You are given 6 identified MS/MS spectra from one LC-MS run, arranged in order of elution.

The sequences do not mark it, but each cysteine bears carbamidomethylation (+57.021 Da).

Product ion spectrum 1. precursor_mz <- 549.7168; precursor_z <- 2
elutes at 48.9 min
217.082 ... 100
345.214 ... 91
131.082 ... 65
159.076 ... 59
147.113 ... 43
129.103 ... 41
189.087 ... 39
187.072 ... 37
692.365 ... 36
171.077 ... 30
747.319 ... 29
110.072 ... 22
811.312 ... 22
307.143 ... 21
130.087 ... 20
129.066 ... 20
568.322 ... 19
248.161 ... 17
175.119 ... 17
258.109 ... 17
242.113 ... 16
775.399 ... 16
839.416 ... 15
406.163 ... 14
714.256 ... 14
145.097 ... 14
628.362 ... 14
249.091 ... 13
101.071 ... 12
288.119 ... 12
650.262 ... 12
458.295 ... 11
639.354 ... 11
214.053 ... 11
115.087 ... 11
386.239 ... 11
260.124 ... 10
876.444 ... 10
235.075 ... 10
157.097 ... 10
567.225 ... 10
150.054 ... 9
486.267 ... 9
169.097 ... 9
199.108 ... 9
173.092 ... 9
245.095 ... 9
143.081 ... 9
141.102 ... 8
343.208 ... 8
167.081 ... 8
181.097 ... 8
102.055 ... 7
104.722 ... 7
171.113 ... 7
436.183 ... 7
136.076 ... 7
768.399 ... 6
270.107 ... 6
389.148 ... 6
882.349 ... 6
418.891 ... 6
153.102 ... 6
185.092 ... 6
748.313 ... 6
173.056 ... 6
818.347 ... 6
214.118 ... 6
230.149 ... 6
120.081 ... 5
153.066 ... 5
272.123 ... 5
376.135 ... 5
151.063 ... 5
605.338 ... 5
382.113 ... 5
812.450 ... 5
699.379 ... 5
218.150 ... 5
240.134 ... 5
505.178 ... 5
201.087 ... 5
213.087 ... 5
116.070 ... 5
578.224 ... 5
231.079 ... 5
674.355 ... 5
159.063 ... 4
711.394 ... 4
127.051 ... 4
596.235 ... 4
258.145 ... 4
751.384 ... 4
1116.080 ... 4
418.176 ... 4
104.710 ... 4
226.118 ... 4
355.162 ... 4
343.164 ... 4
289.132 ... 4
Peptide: TDAPM(+15.99)MECK [95%]
Chemical formula: C42H71N11O17S3
Theoretical neutral mass: 1097.4192 Da
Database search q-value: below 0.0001
From protein: Elongation factor Ts (tsf, Q7WJ93)
Organism: Bordetella bronchiseptica
Residues whose order the peaks leave open: T1-D2
Assigned peaks: 102.055 -> immonium E; 129.103 -> y1-H2O; 130.087 -> y1-NH3; 147.113 -> y1; 189.087 -> a2; 217.082 -> b2; 260.124 -> a3; 270.107 -> b3-H2O; 288.119 -> b3; 289.132 -> y2-H2O; 307.143 -> y2; 376.135 -> internal PM(+15.99)M; 406.163 -> y6++; 418.176 -> y3-H2O; 436.183 -> y3; 505.178 -> internal PM(+15.99)ME; 567.225 -> y4; 650.262 -> y5-CH4SO; 714.256 -> y5; 747.319 -> y6-CH4SO; 811.312 -> y6; 818.347 -> y7-CH4SO; 882.349 -> y7
Further peaks fit a co-eluting peptide: DAAAEAPQPAR, charge 2, m/z 548.77; its peaks: 175.119 -> y1; 187.072 -> b2; 258.109 -> b3; 343.208 -> y3; 568.322 -> y5; 639.354 -> y6; 768.399 -> y7

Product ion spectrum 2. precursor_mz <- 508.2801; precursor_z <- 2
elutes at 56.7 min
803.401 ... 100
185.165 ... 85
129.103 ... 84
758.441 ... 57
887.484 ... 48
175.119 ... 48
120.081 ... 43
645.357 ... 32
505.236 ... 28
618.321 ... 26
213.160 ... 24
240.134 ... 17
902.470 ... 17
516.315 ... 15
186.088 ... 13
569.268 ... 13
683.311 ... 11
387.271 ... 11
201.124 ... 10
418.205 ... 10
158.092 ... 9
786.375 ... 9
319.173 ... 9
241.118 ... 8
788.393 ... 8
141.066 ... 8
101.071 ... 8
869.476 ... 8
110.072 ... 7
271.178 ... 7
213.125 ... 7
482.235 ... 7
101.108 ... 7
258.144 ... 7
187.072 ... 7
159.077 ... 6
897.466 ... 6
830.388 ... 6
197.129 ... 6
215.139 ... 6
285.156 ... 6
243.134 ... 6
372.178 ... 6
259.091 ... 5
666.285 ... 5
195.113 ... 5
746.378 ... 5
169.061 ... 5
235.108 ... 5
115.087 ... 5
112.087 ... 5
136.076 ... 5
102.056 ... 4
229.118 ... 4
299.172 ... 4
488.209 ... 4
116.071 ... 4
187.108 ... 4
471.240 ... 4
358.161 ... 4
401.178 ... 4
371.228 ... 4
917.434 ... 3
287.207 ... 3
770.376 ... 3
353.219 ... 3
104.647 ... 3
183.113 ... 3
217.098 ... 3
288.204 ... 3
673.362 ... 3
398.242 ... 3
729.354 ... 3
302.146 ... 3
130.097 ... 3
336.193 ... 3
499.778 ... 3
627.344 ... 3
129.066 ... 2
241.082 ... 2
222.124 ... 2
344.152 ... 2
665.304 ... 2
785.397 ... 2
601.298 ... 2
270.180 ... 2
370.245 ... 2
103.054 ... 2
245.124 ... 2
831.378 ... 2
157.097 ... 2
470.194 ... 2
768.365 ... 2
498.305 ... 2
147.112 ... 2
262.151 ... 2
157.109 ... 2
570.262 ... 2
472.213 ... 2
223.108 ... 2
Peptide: IVGQLSGGER [99%]
Chemical formula: C42H74N14O15
Theoretical neutral mass: 1014.5458 Da
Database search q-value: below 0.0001
From protein: Energy-dependent translational throttle protein EttA (ettA, A0ABR4RAQ5)
Organism: Bordetella bronchiseptica
Residues whose order the peaks leave open: G7-E9
Assigned peaks: 101.071 -> immonium Q; 102.056 -> immonium E; 112.087 -> immonium R-NH3; 157.109 -> y1-H2O; 158.092 -> y1-NH3; 175.119 -> y1; 185.165 -> a2; 213.160 -> b2; 270.180 -> b3; 285.156 -> internal VGQ; 299.172 -> internal GQL; 370.245 -> a4; 398.242 -> b4; 401.178 -> y4-NH3; 418.205 -> y4; 488.209 -> y5-NH3; 505.236 -> y5; 601.298 -> y6-NH3; 618.321 -> y6; 729.354 -> y7-NH3; 746.378 -> y7; 785.397 -> y8-H2O; 786.375 -> y8-NH3; 803.401 -> y8; 902.470 -> y9
Further peaks fit a co-eluting peptide: KEIEEVIR, charge 2, m/z 508.29; its peaks: 258.144 -> b2; 288.204 -> y2; 371.228 -> b3; 387.271 -> y3; 516.315 -> y4; 645.357 -> y5; 758.441 -> y6; 887.484 -> y7

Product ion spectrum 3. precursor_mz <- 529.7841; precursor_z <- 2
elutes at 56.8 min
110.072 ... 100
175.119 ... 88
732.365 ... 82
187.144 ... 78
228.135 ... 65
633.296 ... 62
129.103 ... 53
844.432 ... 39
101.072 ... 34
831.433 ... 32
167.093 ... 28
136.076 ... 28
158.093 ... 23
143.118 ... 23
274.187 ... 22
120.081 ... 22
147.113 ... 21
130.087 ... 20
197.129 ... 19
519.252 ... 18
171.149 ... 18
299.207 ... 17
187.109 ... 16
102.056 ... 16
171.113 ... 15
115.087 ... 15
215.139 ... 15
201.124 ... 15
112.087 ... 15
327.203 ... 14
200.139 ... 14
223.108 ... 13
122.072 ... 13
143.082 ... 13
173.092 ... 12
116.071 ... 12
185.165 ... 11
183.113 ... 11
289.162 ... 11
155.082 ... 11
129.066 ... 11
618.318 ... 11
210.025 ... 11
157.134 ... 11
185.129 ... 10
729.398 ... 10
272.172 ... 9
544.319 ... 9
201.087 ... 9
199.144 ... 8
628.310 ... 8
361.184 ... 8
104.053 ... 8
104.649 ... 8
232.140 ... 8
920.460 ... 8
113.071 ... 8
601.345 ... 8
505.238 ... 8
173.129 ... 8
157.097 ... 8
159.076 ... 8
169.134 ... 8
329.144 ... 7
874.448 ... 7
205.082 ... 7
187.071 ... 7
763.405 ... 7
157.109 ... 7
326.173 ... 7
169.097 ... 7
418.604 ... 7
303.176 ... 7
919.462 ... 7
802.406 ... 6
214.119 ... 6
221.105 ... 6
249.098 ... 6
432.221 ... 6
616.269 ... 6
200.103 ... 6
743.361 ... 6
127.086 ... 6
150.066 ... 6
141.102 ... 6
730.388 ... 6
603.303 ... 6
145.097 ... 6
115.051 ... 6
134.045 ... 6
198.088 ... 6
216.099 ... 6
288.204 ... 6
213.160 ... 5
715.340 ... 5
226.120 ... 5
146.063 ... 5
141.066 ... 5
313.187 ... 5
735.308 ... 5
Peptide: GGIVVNSAGER [99%]
Chemical formula: C43H75N15O16
Theoretical neutral mass: 1057.5516 Da
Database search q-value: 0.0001
From protein: Flavocytochrome c (L490_2886, A0ABR4RBL7)
Organism: Bordetella bronchiseptica
Residues whose order the peaks leave open: G9-E10
Assigned peaks: 102.056 -> immonium E; 112.087 -> immonium R-NH3; 115.051 -> b2; 157.109 -> y1-H2O; 158.093 -> y1-NH3; 175.119 -> y1; 198.088 -> internal SAG-H2O; 200.139 -> a3; 216.099 -> internal SAG; 228.135 -> b3; 299.207 -> a4; 313.187 -> internal VVN; 327.203 -> b4; 361.184 -> y3; 432.221 -> y4; 519.252 -> y5; 616.269 -> y6-NH3; 633.296 -> y6; 715.340 -> y7-NH3; 732.365 -> y7; 831.433 -> y8

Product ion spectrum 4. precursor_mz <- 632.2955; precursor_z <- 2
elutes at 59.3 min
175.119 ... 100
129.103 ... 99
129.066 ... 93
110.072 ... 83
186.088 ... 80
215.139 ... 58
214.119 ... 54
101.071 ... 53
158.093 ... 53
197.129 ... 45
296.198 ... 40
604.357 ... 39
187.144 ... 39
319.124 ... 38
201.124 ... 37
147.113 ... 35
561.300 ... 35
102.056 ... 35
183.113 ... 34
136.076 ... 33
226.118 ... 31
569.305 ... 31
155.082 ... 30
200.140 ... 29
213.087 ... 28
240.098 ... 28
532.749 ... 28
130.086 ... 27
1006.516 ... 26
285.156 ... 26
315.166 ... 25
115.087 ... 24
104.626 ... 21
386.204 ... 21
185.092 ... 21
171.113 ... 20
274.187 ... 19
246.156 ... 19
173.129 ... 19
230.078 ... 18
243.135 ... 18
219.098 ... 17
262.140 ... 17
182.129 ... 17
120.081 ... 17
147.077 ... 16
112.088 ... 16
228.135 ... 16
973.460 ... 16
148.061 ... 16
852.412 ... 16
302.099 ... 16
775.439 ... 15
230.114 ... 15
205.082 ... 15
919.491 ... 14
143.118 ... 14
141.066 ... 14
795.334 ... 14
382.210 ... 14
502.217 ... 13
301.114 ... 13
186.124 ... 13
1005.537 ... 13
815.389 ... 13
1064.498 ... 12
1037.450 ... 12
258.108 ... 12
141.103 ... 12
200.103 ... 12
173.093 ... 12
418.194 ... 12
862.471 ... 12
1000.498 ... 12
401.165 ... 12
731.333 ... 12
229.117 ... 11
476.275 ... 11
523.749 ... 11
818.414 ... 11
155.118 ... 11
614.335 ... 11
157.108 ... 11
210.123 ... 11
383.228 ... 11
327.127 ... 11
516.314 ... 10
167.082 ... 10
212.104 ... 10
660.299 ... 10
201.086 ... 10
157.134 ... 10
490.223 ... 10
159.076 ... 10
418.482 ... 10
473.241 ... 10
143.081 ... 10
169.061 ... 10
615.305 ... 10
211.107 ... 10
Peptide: GAAPDTM(+15.99)GATLDK [90%]
Chemical formula: C51H86N14O21S
Theoretical neutral mass: 1262.5813 Da
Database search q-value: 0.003
From protein: UDP-N-acetylglucosamine 1-carboxyvinyltransferase (murA, Q7WDY6)
Organism: Bordetella bronchiseptica
Residues whose order the peaks leave open: G1-A2, P4-D5, T6-A9, T10-L11
Assigned peaks: 101.071 -> a2; 129.066 -> b2; 129.103 -> y1-H2O; 130.086 -> y1-NH3; 147.113 -> y1; 200.103 -> b3; 262.140 -> y2; 418.194 -> y8-NH3++; 476.275 -> y4; 523.749 -> y10-H2O++; 532.749 -> y10++; 852.412 -> y8; 1000.498 -> y10-CH4SO; 1064.498 -> y10

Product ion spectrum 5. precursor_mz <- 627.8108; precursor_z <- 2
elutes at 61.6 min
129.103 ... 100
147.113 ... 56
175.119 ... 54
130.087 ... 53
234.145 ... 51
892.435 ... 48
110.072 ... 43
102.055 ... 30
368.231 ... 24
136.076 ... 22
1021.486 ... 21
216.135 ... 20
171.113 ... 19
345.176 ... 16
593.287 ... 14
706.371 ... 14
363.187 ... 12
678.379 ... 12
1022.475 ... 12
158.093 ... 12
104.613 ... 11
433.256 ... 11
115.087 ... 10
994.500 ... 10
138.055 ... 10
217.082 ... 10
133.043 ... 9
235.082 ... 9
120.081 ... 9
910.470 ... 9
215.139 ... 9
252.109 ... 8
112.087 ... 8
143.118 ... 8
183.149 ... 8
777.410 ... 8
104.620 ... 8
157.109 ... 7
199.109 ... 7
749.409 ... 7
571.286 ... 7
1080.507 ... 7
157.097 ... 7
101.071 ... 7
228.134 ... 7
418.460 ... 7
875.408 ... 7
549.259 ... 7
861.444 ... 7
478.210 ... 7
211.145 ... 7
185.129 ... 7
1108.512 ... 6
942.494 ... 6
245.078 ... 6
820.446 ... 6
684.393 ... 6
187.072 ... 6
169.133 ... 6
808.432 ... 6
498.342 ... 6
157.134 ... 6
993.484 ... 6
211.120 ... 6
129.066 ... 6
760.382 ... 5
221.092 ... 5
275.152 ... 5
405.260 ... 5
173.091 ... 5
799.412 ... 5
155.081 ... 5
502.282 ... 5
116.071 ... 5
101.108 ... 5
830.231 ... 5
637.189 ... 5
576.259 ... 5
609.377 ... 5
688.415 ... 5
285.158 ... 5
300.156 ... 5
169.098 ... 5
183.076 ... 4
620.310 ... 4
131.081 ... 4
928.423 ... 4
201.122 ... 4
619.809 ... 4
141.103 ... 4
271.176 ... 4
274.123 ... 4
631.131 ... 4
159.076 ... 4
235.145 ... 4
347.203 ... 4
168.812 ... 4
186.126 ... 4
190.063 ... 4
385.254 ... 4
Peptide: RYICIADESK [99%]
Chemical formula: C53H87N15O18S
Theoretical neutral mass: 1253.6074 Da
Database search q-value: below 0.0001
From protein: Ribose-5-phosphate isomerase A (rpiA, Q7WH03)
Organism: Bordetella bronchiseptica
Residues whose order the peaks leave open: R1-I3
Assigned peaks: 101.108 -> immonium K; 102.055 -> immonium E; 112.087 -> immonium R-NH3; 129.103 -> y1-H2O; 130.087 -> y1-NH3; 133.043 -> immonium C(cam); 136.076 -> immonium Y; 147.113 -> y1; 216.135 -> y2-H2O; 234.145 -> y2; 300.156 -> internal IAD; 345.176 -> y3-H2O; 363.187 -> y3; 405.260 -> a3; 433.256 -> b3; 478.210 -> y4; 549.259 -> y5; 576.259 -> b4-NH3; 593.287 -> b4; 678.379 -> a5; 706.371 -> b5; 749.409 -> a6; 760.382 -> b6-NH3; 777.410 -> b6; 875.408 -> b7-NH3; 892.435 -> b7; 993.484 -> a8; 1021.486 -> b8; 1080.507 -> y9-H2O; 1108.512 -> b9

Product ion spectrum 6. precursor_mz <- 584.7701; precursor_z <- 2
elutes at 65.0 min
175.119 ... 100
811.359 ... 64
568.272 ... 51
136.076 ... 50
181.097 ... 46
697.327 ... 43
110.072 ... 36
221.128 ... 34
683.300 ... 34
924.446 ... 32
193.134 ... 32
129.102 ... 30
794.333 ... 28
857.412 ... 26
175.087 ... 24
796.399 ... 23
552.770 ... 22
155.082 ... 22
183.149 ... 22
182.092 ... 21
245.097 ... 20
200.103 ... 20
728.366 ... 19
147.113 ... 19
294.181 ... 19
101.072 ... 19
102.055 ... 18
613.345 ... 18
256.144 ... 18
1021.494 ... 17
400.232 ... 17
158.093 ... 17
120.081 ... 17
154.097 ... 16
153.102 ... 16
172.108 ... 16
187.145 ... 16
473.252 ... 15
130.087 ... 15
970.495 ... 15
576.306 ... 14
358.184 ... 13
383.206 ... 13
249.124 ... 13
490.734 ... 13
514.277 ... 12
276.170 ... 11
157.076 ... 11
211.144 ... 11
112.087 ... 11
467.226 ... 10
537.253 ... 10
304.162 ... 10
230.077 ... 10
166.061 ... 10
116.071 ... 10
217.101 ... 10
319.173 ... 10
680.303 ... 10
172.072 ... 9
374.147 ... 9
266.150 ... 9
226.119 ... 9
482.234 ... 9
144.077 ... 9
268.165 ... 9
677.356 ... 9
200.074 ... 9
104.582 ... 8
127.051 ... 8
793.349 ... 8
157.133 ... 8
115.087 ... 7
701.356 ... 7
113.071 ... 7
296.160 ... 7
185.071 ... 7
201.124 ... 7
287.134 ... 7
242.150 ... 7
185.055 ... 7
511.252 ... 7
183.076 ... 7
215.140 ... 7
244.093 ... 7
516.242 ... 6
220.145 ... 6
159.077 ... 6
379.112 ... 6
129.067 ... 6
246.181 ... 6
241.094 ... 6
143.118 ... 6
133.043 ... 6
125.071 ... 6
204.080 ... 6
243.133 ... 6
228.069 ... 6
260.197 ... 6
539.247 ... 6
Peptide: M(+15.99)PLQDTYER [99%]
Chemical formula: C49H77N13O18S
Theoretical neutral mass: 1167.5230 Da
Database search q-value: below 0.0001
From protein: Thioesterase domain-containing protein (L490_0931, A0ABR4RFY2)
Organism: Bordetella bronchiseptica
Residues whose order the peaks leave open: none
Assigned peaks: 101.072 -> immonium Q; 102.055 -> immonium E; 112.087 -> immonium R-NH3; 136.076 -> immonium Y; 158.093 -> y1-NH3; 175.119 -> y1; 181.097 -> b2-CH4SO; 217.101 -> a2; 245.097 -> b2; 287.134 -> y2-NH3; 294.181 -> b3-CH4SO; 304.162 -> y2; 358.184 -> b3; 467.226 -> y3; 511.252 -> y8++; 552.770 -> parent-CH4SO++; 568.272 -> y4; 683.300 -> y5; 793.349 -> y6-H2O; 794.333 -> y6-NH3; 811.359 -> y6; 924.446 -> y7; 1021.494 -> y8

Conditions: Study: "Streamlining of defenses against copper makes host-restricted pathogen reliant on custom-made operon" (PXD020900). organism=Bordetella bronchiseptica. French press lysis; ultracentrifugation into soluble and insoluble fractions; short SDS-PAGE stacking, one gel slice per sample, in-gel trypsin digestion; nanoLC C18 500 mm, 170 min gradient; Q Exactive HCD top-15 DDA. The sample: material: cells; medium: Stainer-Scholte medium. The enzyme used for digestion was trypsin. These spectra were measured on Q Exactive.